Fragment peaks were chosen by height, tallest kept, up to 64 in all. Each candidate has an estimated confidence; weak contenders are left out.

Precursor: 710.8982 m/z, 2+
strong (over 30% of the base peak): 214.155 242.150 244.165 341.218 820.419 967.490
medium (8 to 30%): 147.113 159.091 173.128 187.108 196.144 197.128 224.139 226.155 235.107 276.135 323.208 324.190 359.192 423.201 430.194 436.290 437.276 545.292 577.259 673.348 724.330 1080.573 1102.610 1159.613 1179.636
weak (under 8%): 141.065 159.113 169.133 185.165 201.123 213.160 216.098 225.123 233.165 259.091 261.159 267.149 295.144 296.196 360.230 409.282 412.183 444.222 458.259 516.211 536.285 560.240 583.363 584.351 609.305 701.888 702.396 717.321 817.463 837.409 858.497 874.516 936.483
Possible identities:
1) QLVLFFQSVDPK | 99%
Modifications: none
Elemental formula: C68H105N15O18
Error: +4.0 ppm
Explained intensity: 76%
Protein match: Metallopeptidase (B9G79_01765, A0A1Z3N4I4)
Residues: 198-209
Taxon: Bdellovibrio bacteriovorus
Observed mass: 1419.782 Da
Residues the ladder does not order: Q1-L2
Ion assignments: y2 at 244.165; a2 at 214.155; y8 at 967.490; b2 at 242.150; y7 at 820.419; b3 at 341.218; y9 at 1080.573; b10-H2O at 1159.613; b2-H2O at 224.139; y10 at 1179.636; b3-NH3 at 324.190; b3-H2O at 323.208; y2-H2O at 226.155; y5 at 545.292; b4-NH3 at 437.276; y1 at 147.113; internal FQ at 276.135; internal QSVD at 430.194; y6 at 673.348; y3 at 359.192; internal SV at 187.108; b4-H2O at 436.290; internal FFQ at 423.201; internal LF at 261.159; internal LV at 213.160; b2-NH3 at 225.123; internal LV-CO at 185.165; internal FF-CO at 267.149; internal LF-CO at 233.165; internal FF at 295.144; b5-H2O at 583.363; internal QS at 216.098; y4 at 458.259; p-H2O^2 at 701.888; internal SV-CO at 159.113; internal LFFQ at 536.285; internal VLF at 360.230

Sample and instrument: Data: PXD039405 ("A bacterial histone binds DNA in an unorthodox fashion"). The sample: organism: Bdellovibrio bacteriovorus; material: cells; extract: whole cell extract; method: Q Exactive, HCD, 120 min gradient. Proteins were subjected to digestion with trypsin. Ions fragmented via HCD.